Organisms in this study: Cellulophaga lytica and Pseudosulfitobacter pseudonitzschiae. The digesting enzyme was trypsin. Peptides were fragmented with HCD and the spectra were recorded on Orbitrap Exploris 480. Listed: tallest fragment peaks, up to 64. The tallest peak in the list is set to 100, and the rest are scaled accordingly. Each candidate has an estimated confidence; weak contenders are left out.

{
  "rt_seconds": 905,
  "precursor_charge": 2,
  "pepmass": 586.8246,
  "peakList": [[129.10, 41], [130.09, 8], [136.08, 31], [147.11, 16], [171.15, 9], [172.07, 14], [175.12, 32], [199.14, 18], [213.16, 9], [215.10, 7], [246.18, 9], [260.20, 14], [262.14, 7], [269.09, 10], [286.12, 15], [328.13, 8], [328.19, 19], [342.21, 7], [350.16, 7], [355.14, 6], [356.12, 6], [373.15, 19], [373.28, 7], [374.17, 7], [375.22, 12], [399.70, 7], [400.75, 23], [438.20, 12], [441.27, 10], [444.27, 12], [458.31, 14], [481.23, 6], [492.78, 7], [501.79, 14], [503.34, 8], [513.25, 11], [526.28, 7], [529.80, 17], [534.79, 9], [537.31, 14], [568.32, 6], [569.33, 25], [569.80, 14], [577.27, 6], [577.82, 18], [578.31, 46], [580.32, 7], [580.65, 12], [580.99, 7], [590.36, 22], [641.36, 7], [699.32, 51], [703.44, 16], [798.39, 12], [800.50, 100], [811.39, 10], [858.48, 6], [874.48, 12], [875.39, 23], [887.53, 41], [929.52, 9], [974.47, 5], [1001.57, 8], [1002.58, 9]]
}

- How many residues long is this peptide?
  11 amino acid residues.

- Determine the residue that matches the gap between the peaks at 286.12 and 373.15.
  Peak-to-peak difference 87.03; matches serine (S), residue mass 87.03.

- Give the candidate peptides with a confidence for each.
  NGNSPLSSIKR
ID confidence: confident

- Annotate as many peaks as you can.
    800.50 y7
  578.31 prec-NH3 2+
  887.53 y8
  175.12 y1
  400.75 y7 2+
  590.36 y5
  373.15 b4
  577.82 prec-H2O 2+
  529.80 y10 2+
  703.44 y6
  286.12 b3
  172.07 b2
  444.27 y8 2+
  269.09 b3-NH3
  1002.58 y9 isotope
  1001.57 y9
  503.34 y4
  492.78 y9-NH3 2+
  356.12 b4-NH3
  355.14 b4-H2O

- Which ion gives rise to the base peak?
  The peak at m/z 800.50 is assigned to y7, which represents the last 7 residues (PLSSIKR), charge 1+.

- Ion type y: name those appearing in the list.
  y1, y4, y5, y6, y7, y8, y9 and y10.

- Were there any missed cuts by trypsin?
  n = 1; after K10.